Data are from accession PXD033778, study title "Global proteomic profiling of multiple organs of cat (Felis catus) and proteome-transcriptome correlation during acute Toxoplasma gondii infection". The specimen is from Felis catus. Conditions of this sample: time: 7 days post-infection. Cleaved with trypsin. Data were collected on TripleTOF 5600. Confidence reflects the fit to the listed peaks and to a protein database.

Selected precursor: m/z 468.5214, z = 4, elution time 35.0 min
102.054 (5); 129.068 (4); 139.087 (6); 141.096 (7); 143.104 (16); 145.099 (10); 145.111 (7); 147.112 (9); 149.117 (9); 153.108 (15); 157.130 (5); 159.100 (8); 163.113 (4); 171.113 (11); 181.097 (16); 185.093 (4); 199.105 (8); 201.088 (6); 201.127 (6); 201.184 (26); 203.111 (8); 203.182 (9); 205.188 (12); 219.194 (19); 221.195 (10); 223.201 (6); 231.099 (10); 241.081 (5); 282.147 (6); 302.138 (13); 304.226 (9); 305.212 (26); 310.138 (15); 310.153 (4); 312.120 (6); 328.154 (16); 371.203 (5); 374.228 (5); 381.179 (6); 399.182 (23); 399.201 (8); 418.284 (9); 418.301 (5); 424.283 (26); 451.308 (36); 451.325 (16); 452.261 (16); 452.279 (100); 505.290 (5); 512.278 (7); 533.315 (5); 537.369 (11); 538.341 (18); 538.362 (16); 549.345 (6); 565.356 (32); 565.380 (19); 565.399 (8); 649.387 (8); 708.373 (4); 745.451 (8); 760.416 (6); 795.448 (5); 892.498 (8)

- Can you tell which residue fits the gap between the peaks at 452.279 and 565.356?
  Between the peaks lies a gap of 113.077, matching leucine or isoleucine (L/I), for which the residue mass is 113.084.

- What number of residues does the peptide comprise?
  11 residues in total.

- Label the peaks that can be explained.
  451.325 -> y1 +K(+304.21), 538.341 -> y2 +S, 795.448 -> y4 +EQ, 452.279 -> b1 +(+304.21)-F, 565.356 -> b2 +I, 892.498 -> b5 +PTE, 649.387 -> y3-NH3, 745.451 -> b4-H2O, 424.283 -> a1, 537.369 -> a2, 399.182 -> internal PTEA, 102.054 -> immonium E, 305.212 -> cleaved tag

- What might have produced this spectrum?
  (+304.21)-FIPTEAIEQSK(+304.21)
Est. probability: 0.99
Other contenders: -